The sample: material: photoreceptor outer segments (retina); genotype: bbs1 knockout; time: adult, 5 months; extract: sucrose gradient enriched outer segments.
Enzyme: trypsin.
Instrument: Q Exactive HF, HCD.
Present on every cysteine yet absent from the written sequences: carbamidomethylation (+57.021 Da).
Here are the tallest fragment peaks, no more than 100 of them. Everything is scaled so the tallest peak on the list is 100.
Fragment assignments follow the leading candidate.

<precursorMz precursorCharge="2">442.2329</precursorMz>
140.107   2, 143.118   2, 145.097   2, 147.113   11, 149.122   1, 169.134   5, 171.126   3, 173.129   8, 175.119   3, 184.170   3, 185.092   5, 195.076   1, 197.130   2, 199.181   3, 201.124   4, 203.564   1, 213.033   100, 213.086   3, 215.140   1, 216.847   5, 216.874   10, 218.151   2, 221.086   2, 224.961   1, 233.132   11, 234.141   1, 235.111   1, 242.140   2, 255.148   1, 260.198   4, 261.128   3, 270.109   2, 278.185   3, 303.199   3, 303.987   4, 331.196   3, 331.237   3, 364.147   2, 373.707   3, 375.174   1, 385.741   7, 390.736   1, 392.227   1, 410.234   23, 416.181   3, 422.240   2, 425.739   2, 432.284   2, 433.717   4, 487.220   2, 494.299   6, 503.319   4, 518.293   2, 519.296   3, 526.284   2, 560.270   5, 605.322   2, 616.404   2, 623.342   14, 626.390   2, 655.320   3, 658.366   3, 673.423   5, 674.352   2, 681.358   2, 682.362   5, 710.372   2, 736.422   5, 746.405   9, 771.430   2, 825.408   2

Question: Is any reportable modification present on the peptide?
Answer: Yep: oxidation on M1.

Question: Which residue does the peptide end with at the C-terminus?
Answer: It is lysine (K).

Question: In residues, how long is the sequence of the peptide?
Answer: Residues: 7.

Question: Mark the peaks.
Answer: y1 = 147.113, b2-64 = 197.130, a2 = 233.132, y2 = 260.198, b2 = 261.128, y3 = 331.237, parent-64(2+) = 410.234, parent-17(2+) = 433.717, y4 = 494.299, b5-64 = 560.270, y5 = 623.342, y6 = 736.422

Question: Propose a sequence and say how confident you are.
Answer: M[+15.9949]LEYALK, near certain, 99%

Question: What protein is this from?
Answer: Striatin (strn, A1L1U1), residues 97 to 103; number of other genes with the same peptide: 2.

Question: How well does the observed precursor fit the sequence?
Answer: The error is -1.0 ppm relative to the theoretical m/z of 442.2333.

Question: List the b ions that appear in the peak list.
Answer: b2.